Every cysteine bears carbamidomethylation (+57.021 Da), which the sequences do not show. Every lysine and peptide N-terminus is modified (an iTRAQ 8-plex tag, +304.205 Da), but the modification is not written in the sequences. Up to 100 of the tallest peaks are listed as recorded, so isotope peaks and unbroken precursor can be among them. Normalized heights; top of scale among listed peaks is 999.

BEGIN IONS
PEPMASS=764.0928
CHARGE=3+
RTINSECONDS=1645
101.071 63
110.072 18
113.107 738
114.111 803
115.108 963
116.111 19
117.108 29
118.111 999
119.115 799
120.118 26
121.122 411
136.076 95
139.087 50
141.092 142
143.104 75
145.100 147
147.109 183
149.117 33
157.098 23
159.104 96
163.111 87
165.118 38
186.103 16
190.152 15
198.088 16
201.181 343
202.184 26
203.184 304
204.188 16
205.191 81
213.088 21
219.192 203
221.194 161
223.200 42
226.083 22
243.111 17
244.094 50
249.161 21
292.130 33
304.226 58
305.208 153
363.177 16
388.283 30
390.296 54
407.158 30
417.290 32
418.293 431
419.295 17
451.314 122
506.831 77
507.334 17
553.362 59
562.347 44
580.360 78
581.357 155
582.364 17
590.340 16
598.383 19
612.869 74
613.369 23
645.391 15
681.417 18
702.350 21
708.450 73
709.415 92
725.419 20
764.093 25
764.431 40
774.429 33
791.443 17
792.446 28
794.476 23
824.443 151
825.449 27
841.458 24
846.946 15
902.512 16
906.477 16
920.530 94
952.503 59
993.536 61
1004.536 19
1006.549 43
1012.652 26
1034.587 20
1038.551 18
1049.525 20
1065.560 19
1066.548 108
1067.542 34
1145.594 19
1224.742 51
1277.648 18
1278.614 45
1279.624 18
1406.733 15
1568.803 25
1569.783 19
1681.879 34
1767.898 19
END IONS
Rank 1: LYQDQNPDKEK (prob. 99%)
Modifications: only the fixed ones
Theoretical neutral mass: 2289.2733 Da
Error: -7.3 ppm
Cleavages seen: 9 of 10
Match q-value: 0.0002
Protein: Guanine nucleotide-binding protein subunit alpha (GNA14, A0A8C2NWQ0)
Protein's organism: Capra hircus
Precursor neutral mass: 2289.257 Da
Annotated peaks: [(101.071, "imm(Q)"), (113.107, "tag reporter"), (114.111, "tag reporter"), (115.108, "tag reporter"), (116.111, "tag reporter"), (117.108, "tag reporter"), (118.111, "tag reporter"), (119.115, "tag reporter"), (120.118, "tag reporter"), (121.122, "tag reporter"), (136.076, "imm(Y)"), (390.296, "a1"), (407.158, "internal YQD"), (418.293, "b1"), (419.295, "b1 iso1"), (451.314, "y1"), (506.831, "y3++"), (507.334, "y3++ iso1"), (553.362, "a2"), (562.347, "y2-H2O"), (580.360, "y2"), (581.357, "b2"), (582.364, "b2 iso1"), (612.869, "y5++"), (613.369, "y5++ iso1"), (681.417, "a3"), (709.415, "b3"), (725.419, "y7-NH3++"), (764.093, "precursor+++"), (764.431, "precursor+++ iso1"), (774.429, "internal PDKE"), (791.443, "y8++"), (824.443, "b4"), (825.449, "b4 iso1"), (846.946, "b9-H2O++"), (952.503, "b5"), (1012.652, "y3"), (1038.551, "a6"), (1049.525, "b6-NH3"), (1066.548, "b6"), (1145.594, "b7-H2O"), (1224.742, "y5"), (1278.614, "b8"), (1279.624, "b8 iso1")]

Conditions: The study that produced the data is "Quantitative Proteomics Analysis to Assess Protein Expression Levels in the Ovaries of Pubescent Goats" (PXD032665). The sample material stems from Capra hircus. Conditions of this sample: strain: Anhui white goat; material: ovary; itraq mix: prepubertal and pubertal ovaries. Enzyme: trypsin. For these measurements the instrument was Q Exactive HF.